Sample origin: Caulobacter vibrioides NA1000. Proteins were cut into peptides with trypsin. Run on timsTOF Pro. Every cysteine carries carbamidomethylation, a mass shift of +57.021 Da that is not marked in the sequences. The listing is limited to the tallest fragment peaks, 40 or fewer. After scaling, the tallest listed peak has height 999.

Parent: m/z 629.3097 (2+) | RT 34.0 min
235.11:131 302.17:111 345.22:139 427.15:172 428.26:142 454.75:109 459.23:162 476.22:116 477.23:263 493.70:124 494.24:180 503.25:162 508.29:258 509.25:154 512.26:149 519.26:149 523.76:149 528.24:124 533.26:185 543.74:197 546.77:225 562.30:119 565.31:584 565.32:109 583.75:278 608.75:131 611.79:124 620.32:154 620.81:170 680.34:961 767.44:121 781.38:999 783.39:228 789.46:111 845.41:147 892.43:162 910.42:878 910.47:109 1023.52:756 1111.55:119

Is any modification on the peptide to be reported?
No reportable modification.

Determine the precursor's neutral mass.
Evaluating 2 × (m/z − 1.00728) gives 1256.605 Da.

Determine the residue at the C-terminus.
Arginine (R)

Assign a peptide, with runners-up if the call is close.
  FSLETDGYAVR [99%]

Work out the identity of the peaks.
345.22: y3, 508.29: y4, 565.31: y5, 680.34: y6, 781.38: y7, 910.42: y8, 1023.52: y9, 512.26: y9++, 235.11: b2, 477.23: b4, 503.25: y9-H2O++, 546.77: y10-H2O++, 459.23: b4-H2O

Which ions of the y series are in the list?
y3, y4, y5, y6, y7, y8 and y9.

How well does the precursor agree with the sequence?
The m/z should be 629.3091 in theory, so the error is +0.9 ppm.

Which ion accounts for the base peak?
m/z 781.38 is labelled y7, which refers to the last 7 residues (TDGYAVR), charge 1+.

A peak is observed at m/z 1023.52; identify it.
The ion y9 gives the peak at m/z 1023.52; it corresponds to the last 9 residues (LETDGYAVR), charge 1+.